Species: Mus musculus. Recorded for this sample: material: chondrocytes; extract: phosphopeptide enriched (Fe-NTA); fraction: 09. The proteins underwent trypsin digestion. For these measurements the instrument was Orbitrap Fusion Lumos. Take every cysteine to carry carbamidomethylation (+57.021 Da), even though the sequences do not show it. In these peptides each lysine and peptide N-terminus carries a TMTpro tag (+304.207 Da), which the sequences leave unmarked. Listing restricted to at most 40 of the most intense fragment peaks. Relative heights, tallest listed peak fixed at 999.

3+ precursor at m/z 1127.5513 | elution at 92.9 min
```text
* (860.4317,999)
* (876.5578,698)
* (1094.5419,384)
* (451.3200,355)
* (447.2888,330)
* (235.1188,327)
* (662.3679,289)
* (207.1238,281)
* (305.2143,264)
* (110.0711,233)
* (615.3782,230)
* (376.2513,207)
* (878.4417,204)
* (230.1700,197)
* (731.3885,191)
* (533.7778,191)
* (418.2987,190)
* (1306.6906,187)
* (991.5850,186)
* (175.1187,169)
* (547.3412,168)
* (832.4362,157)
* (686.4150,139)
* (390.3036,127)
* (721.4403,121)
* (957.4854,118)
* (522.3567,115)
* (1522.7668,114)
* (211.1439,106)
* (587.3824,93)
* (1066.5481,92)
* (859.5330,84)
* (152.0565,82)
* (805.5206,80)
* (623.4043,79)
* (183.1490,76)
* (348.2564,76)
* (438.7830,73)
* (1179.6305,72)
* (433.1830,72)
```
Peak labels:
mz,ion
860.4317,b5-H3PO4
876.5578,y5
1094.5419,b7-H3PO4
235.1188,internal PH
662.3679,b3
207.1238,internal PH-CO
305.2143,whole tag
110.0711,immonium H
731.3885,b4-H3PO4
418.2987,b1
1306.6906,y9
991.5850,y6
175.1187,y1
547.3412,b2
390.3036,a1
957.4854,b6-H3PO4
1522.7668,y11
211.1439,internal IP
859.5330,y5-NH3
805.5206,y4
183.1490,internal IP-CO
438.7830,y5++
Match: IEDS(ph)EPHIPLIDDTDAEDDAPTKR - 99%
PTMs: phosphorylation on S4; Monoisotopic mass: 3379.6318 Da; Error: +0.1 ppm; Cleavages seen: 9 of 23; From protein: Plasma membrane calcium-transporting ATPase 1 (Atp2b1, G5E829); Neutral mass: 3379.632 Da; Residues whose order the peaks leave open: S4-D13, T14-D15, A16-D18, P21-K23